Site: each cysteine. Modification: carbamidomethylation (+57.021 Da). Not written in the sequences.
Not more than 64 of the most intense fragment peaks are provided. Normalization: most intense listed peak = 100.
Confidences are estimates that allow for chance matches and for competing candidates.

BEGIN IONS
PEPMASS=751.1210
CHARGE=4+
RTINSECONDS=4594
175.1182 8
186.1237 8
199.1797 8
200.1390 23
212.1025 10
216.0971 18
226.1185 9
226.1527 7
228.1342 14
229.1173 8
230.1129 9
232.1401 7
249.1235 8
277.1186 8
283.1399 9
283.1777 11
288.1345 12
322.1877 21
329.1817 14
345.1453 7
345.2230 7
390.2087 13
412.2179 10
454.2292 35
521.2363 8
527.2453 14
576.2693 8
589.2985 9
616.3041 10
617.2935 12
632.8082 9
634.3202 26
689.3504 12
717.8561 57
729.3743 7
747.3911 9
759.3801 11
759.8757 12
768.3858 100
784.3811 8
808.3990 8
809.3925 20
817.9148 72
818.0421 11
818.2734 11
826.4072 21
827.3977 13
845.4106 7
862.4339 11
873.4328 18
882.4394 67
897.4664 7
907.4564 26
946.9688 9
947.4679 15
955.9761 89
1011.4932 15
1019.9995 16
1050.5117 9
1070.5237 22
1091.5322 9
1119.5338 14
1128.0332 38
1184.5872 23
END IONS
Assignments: 175.1182 -> y1 | 322.1877 -> y2 | 226.1185 -> y3++ | 907.4564 -> y6 | 454.2292 -> y6++ | 576.2693 -> y8++ | 632.8082 -> y9++ | 689.3504 -> y10++ | 717.8561 -> y11++ | 768.3858 -> y12++ | 817.9148 -> y13++ | 882.4394 -> y14++ | 955.9761 -> y15++ | 1019.9995 -> y16++ | 1070.5237 -> y17++ | 1128.0332 -> y18++ | 1184.5872 -> y19++ | 521.2363 -> b5 | 634.3202 -> b6 | 747.3911 -> b7 | 862.4339 -> b8 | 1091.5322 -> b10 | 759.3801 -> y12-H2O++ | 759.8757 -> y12-NH3++ | 809.3925 -> y13-NH3++ | 873.4328 -> y14-H2O++ | 946.9688 -> y15-H2O++ | 947.4679 -> y15-NH3++ | 1011.4932 -> y16-NH3++ | 1119.5338 -> y18-NH3++ | 288.1345 -> b3-H2O | 616.3041 -> b6-H2O | 617.2935 -> b6-NH3 | 845.4106 -> b8-NH3 | 200.1390 -> int NI-CO | 212.1025 -> int TQ-H2O | 216.0971 -> int TN | 228.1342 -> int NI | 229.1173 -> int ID | 230.1129 -> int TQ | 249.1235 -> int FT | 277.1186 -> int FE | 329.1817 -> int TNI
Likeliest peptide: ASFTNIIDTQFEVTGLLEDHRYEFR - almost certain
PTMs: none | Molecular formula: C135H201N35O43 | Explained intensity: 82% | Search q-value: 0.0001 | Protein match: Titin (Ttn, A2ASS6) | Species: Mus musculus | Neutral mass: 3000.455 Da | Order not fixed by the main ion series: A1-N5, E18-D19, H20-Y22

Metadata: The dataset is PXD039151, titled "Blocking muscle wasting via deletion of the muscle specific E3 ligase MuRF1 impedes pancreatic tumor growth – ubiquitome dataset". Organism(s): Mus musculus. The study asks whether the muscle-specific E3 ubiquitin ligase MuRF1 is required for muscle wasting caused by pancreatic cancer. Wild-type and MuRF1 knockout mice received orthotopic KPC pancreatic tumor cells or saline (sham), and tibialis anterior muscles were collected over tumor progression. This dataset covers the ubiquitinome, measured on pooled muscle samples per group. Sample details: material: tibialis anterior muscle (pooled); extract: diGly (K-ε-GG) ubiquitin remnant peptide enrichment. The proteins were cleaved with trypsin. These are HCD spectra acquired on Orbitrap Fusion Lumos.